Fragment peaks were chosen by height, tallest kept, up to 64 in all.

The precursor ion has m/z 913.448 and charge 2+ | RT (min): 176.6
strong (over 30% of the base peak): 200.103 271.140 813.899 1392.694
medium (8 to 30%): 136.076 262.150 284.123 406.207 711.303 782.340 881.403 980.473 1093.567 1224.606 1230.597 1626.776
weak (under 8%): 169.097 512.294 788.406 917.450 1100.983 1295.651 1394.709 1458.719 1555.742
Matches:
1. AQAYPAMLVVAGYNDSR, 99%
Calculated monoisotopic mass: 1824.8829 Da; Explained intensity: 85%; Backbone bonds with an ion: 11 of 16; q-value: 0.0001; Organism: Pseudomonas putida
Peak assignments:
136.076 imm Y
169.097 PA internal
200.103 b2
262.150 y2
271.140 b3
711.303 y6
782.340 y7
813.899 y15^2
881.403 y8
980.473 y9
1093.567 y10
1224.606 y11
1295.651 y12
1392.694 y13
1555.742 y14
1626.776 y15

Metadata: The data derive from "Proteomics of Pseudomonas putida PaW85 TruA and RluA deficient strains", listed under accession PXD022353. The biological material was derived from Pseudomonas putida KT2440. Sample conditions: strain: PaW85 (KT2440 isogenic); material: whole cells; genotype: truA deletion; medium: M9 glucose + casamino acids; time: mid-log phase. Digested with trypsin. Acquired on LTQ Orbitrap XL.